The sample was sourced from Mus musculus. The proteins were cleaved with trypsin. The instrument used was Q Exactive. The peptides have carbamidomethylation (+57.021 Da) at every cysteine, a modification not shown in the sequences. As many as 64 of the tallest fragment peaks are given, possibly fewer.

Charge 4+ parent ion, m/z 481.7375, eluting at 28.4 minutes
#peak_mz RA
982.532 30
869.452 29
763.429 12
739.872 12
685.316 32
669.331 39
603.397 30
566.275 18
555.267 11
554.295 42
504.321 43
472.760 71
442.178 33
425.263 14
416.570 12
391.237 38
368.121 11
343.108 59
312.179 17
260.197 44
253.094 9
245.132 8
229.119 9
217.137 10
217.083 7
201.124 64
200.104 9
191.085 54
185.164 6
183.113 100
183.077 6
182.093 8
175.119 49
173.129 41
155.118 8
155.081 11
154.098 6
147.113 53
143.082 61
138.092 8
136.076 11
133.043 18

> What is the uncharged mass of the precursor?
(m/z − 1.00728) × 4 = 1922.921 Da.

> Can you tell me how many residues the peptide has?
16 amino acid residues.

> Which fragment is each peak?
175.119 (y1 +R), 312.179 (y2 +H), 425.263 (y3 +L), 669.331 (y5 +DE), 869.452 (y7 +SL), 982.532 (y8 +L), 416.570 (y10^3 +HK), 229.119 (b2 +EV), 201.124 (a2), 368.121 (int DDH)

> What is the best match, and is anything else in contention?
EVSMDDHKLSLDELHR (99%)

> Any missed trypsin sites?
The chain stayed uncut after K8, which makes 1.

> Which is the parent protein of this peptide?
Sodium/potassium-transporting ATPase subunit alpha-1 (Atp1a1, Q8VDN2), residues 38 to 53.